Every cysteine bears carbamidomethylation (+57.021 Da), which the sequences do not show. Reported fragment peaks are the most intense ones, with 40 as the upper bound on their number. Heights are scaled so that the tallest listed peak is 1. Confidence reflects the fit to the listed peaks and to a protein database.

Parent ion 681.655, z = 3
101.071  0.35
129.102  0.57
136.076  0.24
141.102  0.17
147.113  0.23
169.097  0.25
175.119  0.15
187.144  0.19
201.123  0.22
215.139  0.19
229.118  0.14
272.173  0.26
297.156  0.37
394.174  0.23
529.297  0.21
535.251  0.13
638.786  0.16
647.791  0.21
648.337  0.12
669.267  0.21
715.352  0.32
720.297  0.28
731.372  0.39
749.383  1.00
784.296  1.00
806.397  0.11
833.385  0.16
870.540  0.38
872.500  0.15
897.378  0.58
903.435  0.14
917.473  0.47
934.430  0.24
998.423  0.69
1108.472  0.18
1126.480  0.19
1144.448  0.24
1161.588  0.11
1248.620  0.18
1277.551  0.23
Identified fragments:
- 101.071: imm. Q
- 129.102: y1-H2O
- 136.076: imm. Y
- 141.102: internal PA-CO
- 147.113: y1
- 169.097: internal PA
- 187.144: internal LT-CO
- 201.123: internal LD-CO
- 215.139: internal LT
- 229.118: internal LD
- 297.156: internal PAQ
- 394.174: y3
- 535.251: b5
- 638.786: y11-H2O(2+)
- 647.791: y11(2+)
- 648.337: b6
- 669.267: y5
- 720.297: y6-CH4SO
- 731.372: b7-H2O
- 749.383: b7
- 784.296: y6
- 833.385: y7-CH4SO
- 897.378: y7
- 917.473: b9
- 934.430: y8-CH4SO
- 998.423: y8
- 1108.472: y9-H2O
- 1126.480: y9
- 1277.551: y11-NH3
Putative IDs:
1. GYKGELTPAQTLDQM(ox)CSK - 99%
Chemical formula: C85H139N23O31S2 | Calculated monoisotopic mass: 2041.9449 Da | Share of listed intensity explained: 81% | Backbone bonds with an ion: 10 of 17 | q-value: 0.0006 | Observed mass: 2041.943 Da

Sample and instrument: Taxonomy: Nicotiana benthamiana. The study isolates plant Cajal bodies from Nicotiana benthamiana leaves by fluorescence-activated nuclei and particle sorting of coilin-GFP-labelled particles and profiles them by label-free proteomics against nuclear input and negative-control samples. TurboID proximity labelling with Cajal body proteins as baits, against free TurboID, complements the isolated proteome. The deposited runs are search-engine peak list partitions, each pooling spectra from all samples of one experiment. Recorded for this sample: material: leaf nuclear fractions and isolated Cajal bodies; extract: fluorescence-activated sorted nuclei and particles, crosslink reversed; method: label-free, Orbitrap Exploris 480, top20 HCD; pooled peak list. The digestion used trypsin. Where isotope peaks gave a fragment's charge, it was converted to its singly charged m/z.